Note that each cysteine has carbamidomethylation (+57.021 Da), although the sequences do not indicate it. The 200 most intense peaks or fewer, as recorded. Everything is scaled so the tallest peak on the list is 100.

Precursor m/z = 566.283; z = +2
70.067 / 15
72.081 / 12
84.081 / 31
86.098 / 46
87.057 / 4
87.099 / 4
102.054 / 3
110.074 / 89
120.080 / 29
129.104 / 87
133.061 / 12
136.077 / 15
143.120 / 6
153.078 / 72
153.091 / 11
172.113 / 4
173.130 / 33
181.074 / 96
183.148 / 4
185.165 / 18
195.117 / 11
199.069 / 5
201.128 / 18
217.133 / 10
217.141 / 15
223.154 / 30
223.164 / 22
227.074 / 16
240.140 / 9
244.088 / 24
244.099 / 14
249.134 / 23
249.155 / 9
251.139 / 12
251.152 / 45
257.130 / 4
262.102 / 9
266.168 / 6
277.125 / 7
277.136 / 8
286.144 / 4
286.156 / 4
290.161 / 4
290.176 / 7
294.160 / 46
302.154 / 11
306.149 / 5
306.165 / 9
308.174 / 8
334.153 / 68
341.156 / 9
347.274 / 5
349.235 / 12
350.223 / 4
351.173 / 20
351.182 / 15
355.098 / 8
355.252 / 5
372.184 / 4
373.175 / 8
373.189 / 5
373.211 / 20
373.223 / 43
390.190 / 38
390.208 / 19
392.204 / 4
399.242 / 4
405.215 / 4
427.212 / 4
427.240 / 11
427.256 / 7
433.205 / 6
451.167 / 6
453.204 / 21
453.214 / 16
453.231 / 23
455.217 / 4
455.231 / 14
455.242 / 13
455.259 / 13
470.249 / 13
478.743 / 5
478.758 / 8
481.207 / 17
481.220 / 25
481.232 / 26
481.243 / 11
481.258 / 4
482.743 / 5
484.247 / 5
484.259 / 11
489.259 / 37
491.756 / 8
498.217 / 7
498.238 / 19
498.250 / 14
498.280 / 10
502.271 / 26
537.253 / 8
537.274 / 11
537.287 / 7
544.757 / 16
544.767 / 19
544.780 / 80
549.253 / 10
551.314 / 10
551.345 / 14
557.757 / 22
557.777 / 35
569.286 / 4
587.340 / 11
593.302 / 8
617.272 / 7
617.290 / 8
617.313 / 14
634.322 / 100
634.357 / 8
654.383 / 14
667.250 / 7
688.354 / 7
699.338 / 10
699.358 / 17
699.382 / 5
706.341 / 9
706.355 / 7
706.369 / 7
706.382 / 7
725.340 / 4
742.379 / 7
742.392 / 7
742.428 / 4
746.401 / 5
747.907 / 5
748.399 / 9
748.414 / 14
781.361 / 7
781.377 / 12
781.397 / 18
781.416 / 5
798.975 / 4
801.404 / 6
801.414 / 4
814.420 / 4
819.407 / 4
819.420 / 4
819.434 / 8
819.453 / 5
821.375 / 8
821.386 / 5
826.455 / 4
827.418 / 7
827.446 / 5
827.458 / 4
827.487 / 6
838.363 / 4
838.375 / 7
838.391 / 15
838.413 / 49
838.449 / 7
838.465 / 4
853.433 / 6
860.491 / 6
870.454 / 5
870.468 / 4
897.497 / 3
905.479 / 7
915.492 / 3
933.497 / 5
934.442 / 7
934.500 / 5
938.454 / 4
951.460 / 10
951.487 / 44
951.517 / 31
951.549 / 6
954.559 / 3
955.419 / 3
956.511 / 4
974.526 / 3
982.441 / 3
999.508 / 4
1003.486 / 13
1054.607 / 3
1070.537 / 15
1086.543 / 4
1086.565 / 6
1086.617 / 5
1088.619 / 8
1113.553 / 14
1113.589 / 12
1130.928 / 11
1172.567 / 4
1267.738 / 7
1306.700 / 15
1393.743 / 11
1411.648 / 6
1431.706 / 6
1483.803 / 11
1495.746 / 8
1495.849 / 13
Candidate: (+43.01)-HLGFPFKEN
Estimated probability: 90%
PTMs: carbamylation on the N-terminus | Backbone bonds with an ion: 8 of 8 | From protein: Large ribosomal subunit protein uL5 (rplE, A0ABN8UUK2) | Protein positions: 177-185 | Precursor neutral mass: 1130.551 Da | Order taken from the database: none
Peak annotations: Imm-P (70.067), Imm-K-17 (84.081), Imm-L/I (86.098), Imm-N (87.057), Imm-H (110.074), Imm-F (120.080), y1 (133.061), a1 (153.078), b1 (181.074), y2-18 (244.088), y2 (262.102), a2 (266.168), b2 (294.160), int. GFP (302.154), b3 (351.182), y3-18 (372.184), y3-17 (373.175), y3 (390.208), int. FKE (405.215), b8-17^2 (491.756), b4 (498.250), int. PFKE (502.271), y4 (537.274), precursor-17^2 (557.777), y5-17 (617.290), y5 (634.322), b6 (742.379), y6 (781.397), y7-17 (821.386), y7 (838.413), b7-17 (853.433), b7 (870.468), y8-18 (933.497), y8-18 isotope (934.500), y8 (951.487), b8 (999.508)

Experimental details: The sample was prepared from Streptomyces globisporus. The sample: material: mycelium; setting: rhizosphere isolate of wild medicinal plants; medium: ISP-4 broth; time: 3 days growth; extract: intracellular proteins, tryptic digest. Digest: trypsin. Analysis was carried out on TripleTOF 5600.